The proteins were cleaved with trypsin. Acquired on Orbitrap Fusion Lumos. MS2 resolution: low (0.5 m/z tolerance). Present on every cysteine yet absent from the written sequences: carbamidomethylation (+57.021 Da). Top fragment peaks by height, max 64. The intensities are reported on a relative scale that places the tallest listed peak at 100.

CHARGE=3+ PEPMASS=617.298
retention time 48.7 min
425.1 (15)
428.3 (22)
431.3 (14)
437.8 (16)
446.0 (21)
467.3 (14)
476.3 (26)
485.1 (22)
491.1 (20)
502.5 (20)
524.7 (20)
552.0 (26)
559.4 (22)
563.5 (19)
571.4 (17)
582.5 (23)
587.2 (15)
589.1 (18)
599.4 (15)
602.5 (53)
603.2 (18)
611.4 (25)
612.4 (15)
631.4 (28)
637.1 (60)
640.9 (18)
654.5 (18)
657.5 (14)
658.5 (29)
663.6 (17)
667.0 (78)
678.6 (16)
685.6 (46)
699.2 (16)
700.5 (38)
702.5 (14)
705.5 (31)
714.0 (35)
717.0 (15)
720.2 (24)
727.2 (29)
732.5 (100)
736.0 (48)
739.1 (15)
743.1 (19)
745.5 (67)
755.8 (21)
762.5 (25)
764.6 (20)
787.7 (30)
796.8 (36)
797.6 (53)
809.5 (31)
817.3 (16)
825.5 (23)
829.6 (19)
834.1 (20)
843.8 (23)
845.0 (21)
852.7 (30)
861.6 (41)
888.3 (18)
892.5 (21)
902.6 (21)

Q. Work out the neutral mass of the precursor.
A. 1848.872 Da, where the mass equals 3 times (m/z − 1.00728).

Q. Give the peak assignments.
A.
y8++	502.5
y9++	552.0
y10++	602.5
y11++	667.0
y12++	732.5
y13++	796.8
y14++	861.6

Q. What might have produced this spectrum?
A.
1. GAEEMETVIPTDVM(+15.99)RR (confidence 98%)

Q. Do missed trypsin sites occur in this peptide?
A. 1, after R15.

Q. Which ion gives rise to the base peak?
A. m/z 732.5 is assigned as y12++, that is, the last 12 residues (METVIPTDVMRR), charge 2+.

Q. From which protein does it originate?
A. protein deglycase (PARK7, A0A6J0U6X8), residues 13 to 28.

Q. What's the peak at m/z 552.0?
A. m/z 552.0 is y9++: the last 9 residues (VIPTDVMRR), charge 2+.